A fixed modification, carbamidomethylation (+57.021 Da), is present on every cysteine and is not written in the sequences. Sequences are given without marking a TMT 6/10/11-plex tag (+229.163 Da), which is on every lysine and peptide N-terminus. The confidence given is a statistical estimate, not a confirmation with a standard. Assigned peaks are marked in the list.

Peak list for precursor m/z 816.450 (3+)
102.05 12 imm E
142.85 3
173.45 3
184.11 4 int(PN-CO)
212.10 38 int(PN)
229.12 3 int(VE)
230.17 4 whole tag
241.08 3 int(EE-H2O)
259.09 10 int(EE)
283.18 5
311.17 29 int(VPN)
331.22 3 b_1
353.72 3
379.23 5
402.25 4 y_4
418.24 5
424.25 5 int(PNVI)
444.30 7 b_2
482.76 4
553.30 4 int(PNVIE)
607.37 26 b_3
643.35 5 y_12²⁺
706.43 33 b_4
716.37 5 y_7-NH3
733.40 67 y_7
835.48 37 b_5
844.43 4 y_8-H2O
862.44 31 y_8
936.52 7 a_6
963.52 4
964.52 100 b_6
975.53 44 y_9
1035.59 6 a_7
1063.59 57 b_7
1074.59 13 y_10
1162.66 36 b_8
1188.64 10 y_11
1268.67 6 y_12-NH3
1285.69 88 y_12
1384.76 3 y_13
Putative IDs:
* TLYVEEVVPNVIEPSFGLGR	confident
Mods: only the fixed ones; Formula: C110[13C]4H180N25[15N]O33; Monoisotopic mass: 2446.3311 Da; Backbone bonds with an ion: 14 of 19; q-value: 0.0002; Source protein: Glycine--tRNA ligase (GARS1, P41250); Order taken from the database: P14-F16, G17-R20

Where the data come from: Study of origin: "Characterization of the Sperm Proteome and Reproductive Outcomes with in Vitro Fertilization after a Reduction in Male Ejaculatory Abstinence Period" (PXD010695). Source species: Homo sapiens. Experimental condition: material: sperm from semen; clinical group: normal. Peptides were generated by digestion with trypsin. Which instrument and fragmentation? Orbitrap Fusion and HCD.